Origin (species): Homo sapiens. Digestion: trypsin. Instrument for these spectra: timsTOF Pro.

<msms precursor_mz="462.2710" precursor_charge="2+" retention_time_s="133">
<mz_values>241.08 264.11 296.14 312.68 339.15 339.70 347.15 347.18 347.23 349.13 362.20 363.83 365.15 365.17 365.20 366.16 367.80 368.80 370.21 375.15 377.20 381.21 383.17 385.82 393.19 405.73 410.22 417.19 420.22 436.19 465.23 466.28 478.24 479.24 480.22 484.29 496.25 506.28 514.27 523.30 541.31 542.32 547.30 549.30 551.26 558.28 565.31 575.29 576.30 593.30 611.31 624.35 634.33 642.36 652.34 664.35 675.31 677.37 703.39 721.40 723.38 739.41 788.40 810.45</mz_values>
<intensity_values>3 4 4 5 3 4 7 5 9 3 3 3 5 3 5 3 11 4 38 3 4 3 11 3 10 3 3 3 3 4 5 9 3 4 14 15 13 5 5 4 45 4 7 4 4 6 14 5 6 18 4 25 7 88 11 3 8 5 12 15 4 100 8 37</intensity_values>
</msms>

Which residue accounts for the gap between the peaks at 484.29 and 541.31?
Peak-to-peak difference 57.02; matches glycine (G), residue mass 57.02.

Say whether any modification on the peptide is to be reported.
The answer is no.

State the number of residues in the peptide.
Number of residues: 9.

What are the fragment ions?
347.23 (y3 +SLK); 484.29 (y4 +H); 541.31 (y5 +G); 642.36 (y6 +T); 739.41 (y7 +P); 370.21 (y7(2+)); 810.45 (y8 +A); 405.73 (y8(2+)); 664.35 (b7); 466.28 (y4-H2O); 523.30 (y5-H2O); 624.35 (y6-H2O); 312.68 (y6-H2O(2+)); 721.40 (y7-H2O); 296.14 (TGH internal); 383.17 (TGHS internal); 393.19 (PTGH internal); 480.22 (PTGHS internal); 593.30 (PTGHSL internal)

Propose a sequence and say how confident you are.
IAPTGHSLK, 0.99

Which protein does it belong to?
Septin-6 (SEPTIN6, Q14141), residues 155 to 163 (not unique: other genes encoding it, 1).

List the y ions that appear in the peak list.
y3, y4, y5, y6, y7 and y8.

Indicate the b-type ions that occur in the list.
b7.

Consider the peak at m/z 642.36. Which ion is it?
m/z 642.36 is due to y6, that is, the last 6 residues (TGHSLK), charge 1+.